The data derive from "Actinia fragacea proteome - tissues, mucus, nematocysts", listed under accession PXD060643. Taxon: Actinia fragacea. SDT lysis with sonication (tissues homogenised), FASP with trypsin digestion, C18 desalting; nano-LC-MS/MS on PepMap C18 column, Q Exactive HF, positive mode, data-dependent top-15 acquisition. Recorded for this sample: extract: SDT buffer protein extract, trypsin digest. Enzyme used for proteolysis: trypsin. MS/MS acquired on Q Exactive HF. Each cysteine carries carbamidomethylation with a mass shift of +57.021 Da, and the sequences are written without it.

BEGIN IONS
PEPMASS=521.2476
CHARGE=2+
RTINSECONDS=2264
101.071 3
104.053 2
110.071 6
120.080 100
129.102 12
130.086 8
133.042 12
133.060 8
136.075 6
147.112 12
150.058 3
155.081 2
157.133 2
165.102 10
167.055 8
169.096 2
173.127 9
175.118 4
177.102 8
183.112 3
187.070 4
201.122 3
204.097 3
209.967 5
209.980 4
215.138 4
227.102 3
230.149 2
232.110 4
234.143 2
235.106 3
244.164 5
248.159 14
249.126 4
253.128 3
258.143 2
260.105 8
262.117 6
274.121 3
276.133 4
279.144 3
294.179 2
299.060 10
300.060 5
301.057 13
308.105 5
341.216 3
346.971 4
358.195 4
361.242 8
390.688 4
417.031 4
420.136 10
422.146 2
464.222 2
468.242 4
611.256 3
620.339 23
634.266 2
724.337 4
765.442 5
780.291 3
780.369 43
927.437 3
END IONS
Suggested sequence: GGFCVCLTK [secure]
Mods: only the fixed ones
Error: +2.2 ppm
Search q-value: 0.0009
Neutral mass: 1040.481 Da
Order not shown by the fragments: V5-C6
Assigned peaks: 120.080 [imm(F)], 780.369 [y6], 620.339 [y5], 248.159 [y2], 129.102 [y1-H2O], 147.112 [y1], 133.042 [imm(C(cam))], 420.136 [int CVC], 260.105 [int CV], 130.086 [y1-NH3], 361.242 [y3], 262.117 [b3], 308.105 [int FC], 390.688 [y6++], 215.138 [int LT], 232.110 [int CV-CO], 927.437 [y7], 274.121 [int CL], 422.146 [b4], 464.222 [y7++], 230.149 [y2-H2O]